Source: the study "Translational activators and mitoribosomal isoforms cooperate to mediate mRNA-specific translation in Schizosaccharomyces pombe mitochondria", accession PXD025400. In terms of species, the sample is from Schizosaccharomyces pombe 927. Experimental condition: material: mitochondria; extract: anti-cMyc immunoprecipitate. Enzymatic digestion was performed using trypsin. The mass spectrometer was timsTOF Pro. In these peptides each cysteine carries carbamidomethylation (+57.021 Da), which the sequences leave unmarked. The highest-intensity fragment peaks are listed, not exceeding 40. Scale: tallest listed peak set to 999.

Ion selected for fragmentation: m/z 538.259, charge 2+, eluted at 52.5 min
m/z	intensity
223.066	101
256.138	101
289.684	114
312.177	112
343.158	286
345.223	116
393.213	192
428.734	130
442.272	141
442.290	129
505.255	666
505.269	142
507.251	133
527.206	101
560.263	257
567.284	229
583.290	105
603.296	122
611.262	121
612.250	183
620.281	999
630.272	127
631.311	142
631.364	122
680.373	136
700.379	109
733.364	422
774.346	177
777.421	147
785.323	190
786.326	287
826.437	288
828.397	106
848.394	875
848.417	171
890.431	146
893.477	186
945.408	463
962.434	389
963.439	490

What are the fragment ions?
y3 +LGR 345.223, y4 +C 505.255, y5 +D 620.281, y6 +L 733.364, y7 +D 848.394, y8 +N 962.434, b3 +IND 343.158, y8-NH3 945.408

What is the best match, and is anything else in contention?
INDLDCLGR
Confidence in the match: 0.99
Competing matches: none

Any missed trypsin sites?
None were missed.

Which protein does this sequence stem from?
Inositol-1,4,5-trisphosphate 5-phosphatase 2 (syj2, Q9USQ6), residues 427 to 435.

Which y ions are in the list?
y3, y4, y5, y6, y7 and y8.

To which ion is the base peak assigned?
The peak at m/z 620.281 is assigned to y5, which represents the last 5 residues (DCLGR), charge 1+.